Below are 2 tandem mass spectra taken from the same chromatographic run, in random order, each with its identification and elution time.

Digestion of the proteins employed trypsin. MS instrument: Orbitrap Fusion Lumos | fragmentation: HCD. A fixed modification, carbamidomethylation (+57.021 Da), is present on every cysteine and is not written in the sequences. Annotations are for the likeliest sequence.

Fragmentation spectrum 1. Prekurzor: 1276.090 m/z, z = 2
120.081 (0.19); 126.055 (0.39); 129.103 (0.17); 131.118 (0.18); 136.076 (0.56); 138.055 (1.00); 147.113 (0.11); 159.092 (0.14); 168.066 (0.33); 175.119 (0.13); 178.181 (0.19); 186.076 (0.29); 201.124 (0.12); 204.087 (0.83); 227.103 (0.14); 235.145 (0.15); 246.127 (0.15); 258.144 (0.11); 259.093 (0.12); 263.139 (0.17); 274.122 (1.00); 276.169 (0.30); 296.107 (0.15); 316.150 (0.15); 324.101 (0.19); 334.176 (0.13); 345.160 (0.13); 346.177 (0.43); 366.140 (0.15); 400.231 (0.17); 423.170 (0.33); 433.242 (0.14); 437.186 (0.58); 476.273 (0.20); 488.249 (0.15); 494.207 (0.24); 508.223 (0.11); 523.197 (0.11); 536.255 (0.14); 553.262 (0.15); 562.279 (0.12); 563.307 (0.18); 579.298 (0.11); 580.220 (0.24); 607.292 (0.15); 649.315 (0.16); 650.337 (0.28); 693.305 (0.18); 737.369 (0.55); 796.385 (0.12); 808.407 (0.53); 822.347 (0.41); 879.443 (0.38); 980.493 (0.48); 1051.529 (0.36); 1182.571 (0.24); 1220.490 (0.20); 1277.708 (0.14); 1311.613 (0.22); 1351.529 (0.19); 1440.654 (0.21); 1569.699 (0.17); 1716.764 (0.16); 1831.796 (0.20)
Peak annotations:
147.113: y1 +K
476.273: y4 +SLE
563.307: y5 +S
650.337: y6 +S
737.369: y7 +S
808.407: y8 +A
879.443: y9 +A
980.493: y10 +T
1051.529: y11 +A
1182.571: y12 +M
1311.613: y13 +E
1440.654: y14 +Q[Deamidated]
1569.699: y15 +E
1716.764: y16 +F
1831.796: y17 +D
274.122: b2 +LC
437.186: b3 +Y
536.255: b4 +V
607.292: b5 +A
129.103: y1-H2O
258.144: y2-H2O
246.127: a2
579.298: a5
201.124: internal SL
235.145: internal YV-CO
259.093: internal EQ[Deamidated]
263.139: internal YV
296.107: internal CY-CO
324.101: internal CY
334.176: internal YVA
423.170: internal CYV
494.207: internal CYVA
120.081: imm(F)
136.076: imm(Y)
Shortlist: {"LCYVALDFEQ[Deamidated]EMATAASSSSLEK": "confident"}
Elution time: 94.5 minutes

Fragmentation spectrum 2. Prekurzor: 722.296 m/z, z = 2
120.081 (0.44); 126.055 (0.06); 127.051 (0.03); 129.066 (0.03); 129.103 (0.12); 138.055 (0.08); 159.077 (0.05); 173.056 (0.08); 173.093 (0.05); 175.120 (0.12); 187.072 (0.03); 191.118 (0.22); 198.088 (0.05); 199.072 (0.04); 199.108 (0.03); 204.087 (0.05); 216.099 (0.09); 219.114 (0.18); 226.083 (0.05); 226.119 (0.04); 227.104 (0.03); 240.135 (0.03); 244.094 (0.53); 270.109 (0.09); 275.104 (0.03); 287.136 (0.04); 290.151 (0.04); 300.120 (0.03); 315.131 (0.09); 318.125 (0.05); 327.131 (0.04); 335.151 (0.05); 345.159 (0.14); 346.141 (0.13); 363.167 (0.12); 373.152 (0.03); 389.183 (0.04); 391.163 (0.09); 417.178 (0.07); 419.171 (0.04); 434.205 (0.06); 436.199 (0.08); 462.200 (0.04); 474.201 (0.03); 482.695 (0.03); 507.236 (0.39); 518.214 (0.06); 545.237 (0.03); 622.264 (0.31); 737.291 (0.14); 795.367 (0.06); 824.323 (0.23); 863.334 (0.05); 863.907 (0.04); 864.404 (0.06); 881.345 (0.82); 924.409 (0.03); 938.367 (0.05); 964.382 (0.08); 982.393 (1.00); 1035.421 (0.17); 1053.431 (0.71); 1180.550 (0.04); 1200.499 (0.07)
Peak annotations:
175.120: y1 +R
335.151: y2 +C
436.199: y3 +T
507.236: y4 +A
622.264: y5 +D
737.291: y6 +D
824.323: y7 +S
881.345: y8 +G
982.393: y9 +T
1053.431: y10 +A
1200.499: y11 +F
173.056: b2 +GN[Deamidated]
244.094: b3 +A
391.163: b4 +F
462.200: b5 +A
318.125: y2-NH3
419.171: y3-NH3
863.334: y8-H2O
964.382: y9-H2O
482.695: y9-H2O++
1035.421: y10-H2O
518.214: y10-H2O++
226.083: b3-H2O
373.152: b4-H2O
545.237: b6-H2O
216.099: a3
363.167: a4
434.205: a5
159.077: internal TG
173.093: internal AT
187.072: internal N[Deamidated]A
191.118: internal AF-CO
219.114: internal AF
290.151: internal AFA
120.081: imm(F)
Shortlist: {"GN[Deamidated]AFATGSDDATCR": "confident"}
Elution time: 38.3 minutes